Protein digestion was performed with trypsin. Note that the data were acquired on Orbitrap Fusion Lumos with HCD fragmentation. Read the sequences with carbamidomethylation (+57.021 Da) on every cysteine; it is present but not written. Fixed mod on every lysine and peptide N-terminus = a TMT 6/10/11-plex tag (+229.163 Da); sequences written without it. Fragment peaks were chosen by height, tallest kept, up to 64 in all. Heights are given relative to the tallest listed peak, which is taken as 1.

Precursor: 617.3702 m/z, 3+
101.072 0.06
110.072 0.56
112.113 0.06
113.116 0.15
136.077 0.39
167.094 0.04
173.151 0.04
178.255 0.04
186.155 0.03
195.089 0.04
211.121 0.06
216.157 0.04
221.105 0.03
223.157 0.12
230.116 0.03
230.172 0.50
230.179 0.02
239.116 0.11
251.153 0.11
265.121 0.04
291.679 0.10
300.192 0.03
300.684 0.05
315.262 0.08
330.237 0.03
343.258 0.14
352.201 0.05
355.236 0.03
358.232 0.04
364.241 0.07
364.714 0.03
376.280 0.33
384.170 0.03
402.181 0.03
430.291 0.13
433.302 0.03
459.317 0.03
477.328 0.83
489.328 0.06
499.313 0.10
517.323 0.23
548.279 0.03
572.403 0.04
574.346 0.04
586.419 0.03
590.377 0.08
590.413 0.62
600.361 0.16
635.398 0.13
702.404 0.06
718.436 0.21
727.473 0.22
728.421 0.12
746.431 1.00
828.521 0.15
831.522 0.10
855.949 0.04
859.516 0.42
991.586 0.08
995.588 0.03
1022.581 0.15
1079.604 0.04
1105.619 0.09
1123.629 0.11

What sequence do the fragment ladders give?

Precursor m/z 617.3702 at 3+ works out to 1849.089 Da neutral mass.

Beginning at water plus a proton (19.018), read the y ions from the C-terminus:
y1 376.280: +357.262 = K(+229.16)
y2 477.328: +101.048 = T
y3 590.413: +113.085 = L/I
y4 727.473: +137.060 = H
y5 828.521: +101.048 = T
y6 991.586: +163.065 = Y
From the last y ion to the whole peptide (MH+): 858.51 = a gap (residues unknown)

b ladder, read from the N-terminal end, beginning with a proton (1.007):
b1 343.258: +342.251 = L/I with the terminal +229.16
b2 430.291: +87.033 = S
b3 517.323: +87.032 = S
b5 746.431: +229.108 = possibly Q + T
b6 859.516: +113.085 = L/I
b7 1022.581: +163.065 = Y
b8 1123.629: +101.048 = T

The steps fix LSS[229.108]LYTHLTK, where a mass stands for residues that they leave open. L stands for leucine or isoleucine, which have the same mass.

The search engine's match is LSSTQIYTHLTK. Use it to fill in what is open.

The gap of 229.108 is TQ, calculated 229.106.
Total: 1849.071 Da calculated, 1849.089 Da from the precursor.

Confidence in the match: secure
Peak annotations:
101.072 → imm. Q
110.072 → imm. H
136.077 → imm. Y
211.121 → internal TH-CO
221.105 → internal TH-H2O
223.157 → internal HL-CO
230.116 → internal TQ
230.172 → intact tag
239.116 → internal TH
251.153 → internal HL
265.121 → internal YT
315.262 → a1+
343.258 → b1+
352.201 → internal THL
355.236 → y4-H2O++
364.241 → y4++
376.280 → y1+
384.170 → internal YTH-H2O
402.181 → internal YTH
430.291 → b2+
459.317 → y2-H2O+
477.328 → y2+
489.328 → a3+
499.313 → b3-H2O+
517.323 → b3+
572.403 → y3-H2O+
590.413 → y3+
600.361 → b4-H2O+
718.436 → a5+
727.473 → y4+
728.421 → b5-H2O+
746.431 → b5+
828.521 → y5+
831.522 → a6+
859.516 → b6+
991.586 → y6+
1022.581 → b7+
1105.619 → b8-H2O+
1123.629 → b8+